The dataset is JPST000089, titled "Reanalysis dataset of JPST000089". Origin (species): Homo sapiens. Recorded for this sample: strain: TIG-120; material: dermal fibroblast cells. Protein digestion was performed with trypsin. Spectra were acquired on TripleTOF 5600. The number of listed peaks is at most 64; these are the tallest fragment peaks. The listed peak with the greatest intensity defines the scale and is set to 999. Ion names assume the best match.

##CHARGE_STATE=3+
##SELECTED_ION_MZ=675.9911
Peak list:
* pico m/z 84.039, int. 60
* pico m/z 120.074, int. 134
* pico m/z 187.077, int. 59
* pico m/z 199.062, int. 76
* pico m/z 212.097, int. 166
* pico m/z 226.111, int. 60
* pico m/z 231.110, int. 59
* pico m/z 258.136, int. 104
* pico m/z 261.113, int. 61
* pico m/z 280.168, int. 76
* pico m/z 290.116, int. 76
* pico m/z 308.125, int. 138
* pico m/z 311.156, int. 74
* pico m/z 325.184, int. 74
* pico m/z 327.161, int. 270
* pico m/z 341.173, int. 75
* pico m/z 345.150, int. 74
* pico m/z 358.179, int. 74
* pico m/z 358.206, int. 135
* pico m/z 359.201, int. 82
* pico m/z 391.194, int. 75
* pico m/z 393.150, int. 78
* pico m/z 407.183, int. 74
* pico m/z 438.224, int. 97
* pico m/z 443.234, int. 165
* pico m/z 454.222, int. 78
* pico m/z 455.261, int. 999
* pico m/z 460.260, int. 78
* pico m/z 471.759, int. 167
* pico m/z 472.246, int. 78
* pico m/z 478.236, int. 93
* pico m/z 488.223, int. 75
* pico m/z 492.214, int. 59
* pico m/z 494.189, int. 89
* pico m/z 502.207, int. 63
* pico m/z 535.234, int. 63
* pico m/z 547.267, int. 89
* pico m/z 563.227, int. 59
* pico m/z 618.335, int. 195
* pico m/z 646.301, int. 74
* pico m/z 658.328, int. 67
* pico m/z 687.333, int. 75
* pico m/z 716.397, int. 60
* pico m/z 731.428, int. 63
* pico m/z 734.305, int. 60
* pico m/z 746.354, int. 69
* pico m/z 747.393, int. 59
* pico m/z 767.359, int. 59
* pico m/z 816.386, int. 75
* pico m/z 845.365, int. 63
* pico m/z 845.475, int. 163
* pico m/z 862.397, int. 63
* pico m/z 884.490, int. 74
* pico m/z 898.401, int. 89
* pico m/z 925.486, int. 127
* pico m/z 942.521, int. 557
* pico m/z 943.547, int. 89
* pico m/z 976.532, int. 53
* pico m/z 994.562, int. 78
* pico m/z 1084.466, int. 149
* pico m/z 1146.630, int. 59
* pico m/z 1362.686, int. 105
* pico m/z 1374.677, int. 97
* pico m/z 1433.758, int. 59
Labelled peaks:
358.206  y3+ +PNK
455.261  y4+ +P
618.335  y5+ +Y
942.521  y8+ +PNL
471.759  y8++
1362.686  y12+
494.189  b5+
1084.466  b11+
925.486  y8-NH3+
290.116  int. SGY-H2O
308.125  int. SGY
358.179  int. YPP
Candidates:
- GESGYVASEGFPNLYPPNK	90%
Mods: none
Mass error: +1.7 ppm
Share of listed intensity explained: 40%
Bonds covered: 6 of 18
Species: Homo sapiens
Measured neutral mass: 2024.951 Da
Order not fixed by the main ion series: G1-Y5, V6-A7, S8-F11, P12-L14, P17-K19